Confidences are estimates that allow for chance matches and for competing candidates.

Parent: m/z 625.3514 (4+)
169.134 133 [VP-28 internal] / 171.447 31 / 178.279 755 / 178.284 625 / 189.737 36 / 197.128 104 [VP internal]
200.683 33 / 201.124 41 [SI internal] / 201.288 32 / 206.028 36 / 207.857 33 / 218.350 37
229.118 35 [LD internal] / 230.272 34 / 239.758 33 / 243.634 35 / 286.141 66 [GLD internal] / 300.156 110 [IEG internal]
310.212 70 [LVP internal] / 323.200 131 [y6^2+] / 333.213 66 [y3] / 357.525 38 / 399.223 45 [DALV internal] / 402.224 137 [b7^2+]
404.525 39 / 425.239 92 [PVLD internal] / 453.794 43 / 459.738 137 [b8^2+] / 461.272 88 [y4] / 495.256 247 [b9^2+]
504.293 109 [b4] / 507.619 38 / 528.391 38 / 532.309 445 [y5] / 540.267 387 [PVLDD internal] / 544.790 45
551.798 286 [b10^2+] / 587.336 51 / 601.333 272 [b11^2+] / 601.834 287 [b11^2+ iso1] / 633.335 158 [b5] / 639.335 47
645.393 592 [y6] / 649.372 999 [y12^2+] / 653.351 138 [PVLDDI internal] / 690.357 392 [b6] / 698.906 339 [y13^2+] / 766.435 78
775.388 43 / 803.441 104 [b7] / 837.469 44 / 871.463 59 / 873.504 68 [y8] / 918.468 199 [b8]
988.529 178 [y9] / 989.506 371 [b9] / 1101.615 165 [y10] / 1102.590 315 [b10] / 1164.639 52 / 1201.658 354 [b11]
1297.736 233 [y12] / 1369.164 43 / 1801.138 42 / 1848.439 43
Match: RFSIEGLDALVPVLDDIIAQSVK
Confidence: 99%
Mods: none; Molecular formula: C113H188N28O35; Matched intensity: 76%; Backbone bonds with an ion: 15 of 22; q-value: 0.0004; Organism: Bacillus subtilis; Residues whose order the peaks leave open: R1-I4, P12-V13, D16-I17, S21-K23

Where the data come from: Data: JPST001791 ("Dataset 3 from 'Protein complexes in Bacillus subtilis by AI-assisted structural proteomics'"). The material is from Bacillus subtilis subsp. subtilis str. 168. Sample conditions: strain: 168; material: cells, soluble proteome; treatment: in-cell crosslinking with DSSO; extract: crosslinked peptides enriched by cation exchange and size exclusion chromatography. The proteins underwent trypsin digestion. Acquired on Orbitrap Fusion Lumos.